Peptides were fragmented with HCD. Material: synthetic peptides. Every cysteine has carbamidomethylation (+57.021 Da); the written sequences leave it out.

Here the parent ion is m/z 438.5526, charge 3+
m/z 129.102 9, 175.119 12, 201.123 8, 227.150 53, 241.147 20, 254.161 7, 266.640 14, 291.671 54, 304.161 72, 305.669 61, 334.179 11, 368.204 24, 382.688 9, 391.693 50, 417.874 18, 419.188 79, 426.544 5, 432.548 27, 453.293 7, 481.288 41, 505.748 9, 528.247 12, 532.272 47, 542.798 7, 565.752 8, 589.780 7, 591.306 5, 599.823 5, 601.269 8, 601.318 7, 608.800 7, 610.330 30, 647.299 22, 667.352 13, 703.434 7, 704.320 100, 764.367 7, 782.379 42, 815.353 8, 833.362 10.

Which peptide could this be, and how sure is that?
- PRNLEGDLDER (prob. 99%)

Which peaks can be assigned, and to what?
y1 = 175.12 | y2 = 304.16 | y3 = 419.19 | y4 = 532.27 | y4++ = 266.64 | y5 = 647.30 | y6 = 704.32 | y7 = 833.36 | y10++ = 608.80 | b2 = 254.16 | b3 = 368.20 | b4 = 481.29 | b4++ = 241.15 | b5 = 610.33 | b5++ = 305.67 | b6 = 667.35 | b6++ = 334.18 | b7 = 782.38 | b7++ = 391.69 | b9++ = 505.75 | y7-H2O = 815.35 | b7-H2O = 764.37 | b7-H2O++ = 382.69 | a4 = 453.29 | precursor-H2O+++ = 432.55

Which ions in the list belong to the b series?
b2, b3, b4, b5, b6, b7 and b9.

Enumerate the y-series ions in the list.
y1, y2, y3, y4, y5, y6, y7 and y10.

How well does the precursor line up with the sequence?
The calculated value is m/z 438.5530, and the resulting error is -0.9 ppm.

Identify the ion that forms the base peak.
Ion y6 is the peak at m/z 704.320: the last 6 residues (GDLDER), charge 1+.